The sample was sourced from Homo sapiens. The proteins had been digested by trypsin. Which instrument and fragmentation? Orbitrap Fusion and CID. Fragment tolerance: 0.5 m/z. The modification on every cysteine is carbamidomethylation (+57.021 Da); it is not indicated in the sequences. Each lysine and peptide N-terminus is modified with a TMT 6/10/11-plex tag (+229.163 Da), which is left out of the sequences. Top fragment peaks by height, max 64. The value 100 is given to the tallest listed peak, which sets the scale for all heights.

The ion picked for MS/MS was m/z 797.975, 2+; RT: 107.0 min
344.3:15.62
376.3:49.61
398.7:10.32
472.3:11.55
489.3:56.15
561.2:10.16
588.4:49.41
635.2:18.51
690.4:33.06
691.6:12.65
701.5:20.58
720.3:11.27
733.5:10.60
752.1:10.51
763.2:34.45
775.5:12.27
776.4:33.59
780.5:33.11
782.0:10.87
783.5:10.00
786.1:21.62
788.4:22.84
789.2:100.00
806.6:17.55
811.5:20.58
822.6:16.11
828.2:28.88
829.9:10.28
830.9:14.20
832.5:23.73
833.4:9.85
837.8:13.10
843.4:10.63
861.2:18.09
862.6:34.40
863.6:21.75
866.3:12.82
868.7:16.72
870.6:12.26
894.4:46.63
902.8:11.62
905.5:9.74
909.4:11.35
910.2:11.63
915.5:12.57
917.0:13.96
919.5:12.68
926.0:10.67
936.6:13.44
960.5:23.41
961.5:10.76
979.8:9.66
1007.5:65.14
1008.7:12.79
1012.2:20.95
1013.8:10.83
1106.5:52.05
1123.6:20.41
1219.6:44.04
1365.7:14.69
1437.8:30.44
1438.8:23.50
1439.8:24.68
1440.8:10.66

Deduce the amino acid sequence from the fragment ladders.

The precursor m/z of 797.975 at charge 2+ translates to a neutral mass of 1593.935 Da.

y series (read from the C-terminus; start 19.018, water plus a proton):
y1 376.3: +357.3 = K(+229.16)
y2 489.3: +113.0 = L/I
y3 588.4: +99.1 = V
y4 701.5: +113.1 = L/I
y5 832.5: +131.0 = M
y6 960.5: +128.0 = Q
y7 1123.6: +163.1 = Y
MH+ minus the last y ion: 471.3 = a gap consistent with E + L/I, or N + Q, after taking off the terminal +229.16

b series | from N-terminus | start H+ (1.007):
b1 344.3: +343.3 = N with the terminal +229.16
b2 472.3: +128.0 = Q
b3 635.2: +162.9 = Y
b4 763.2: +128.0 = Q
b5 894.4: +131.2 = M
b6 1007.5: +113.1 = L/I
b7 1106.5: +99.0 = V
b8 1219.6: +113.1 = L/I
The gap from the last b ion to the whole peptide (MH+, less water) is 357.3, which corresponds to K(+229.16)

Matched to NQYQMLVLK, 1593.932 Da calc. The mass differences alone cannot distinguish L from I.

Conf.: very strong
Peaks accounted for: 344.3 -> b1 | 376.3 -> y1 | 472.3 -> b2 | 489.3 -> y2 | 588.4 -> y3 | 635.2 -> b3 | 701.5 -> y4 | 763.2 -> b4 | 789.2 -> precursor-H2O++ | 832.5 -> y5 | 833.4 -> y5 isotope | 894.4 -> b5 | 960.5 -> y6 | 961.5 -> y6 isotope | 1007.5 -> b6 | 1008.7 -> b6 isotope | 1106.5 -> b7 | 1123.6 -> y7 | 1219.6 -> b8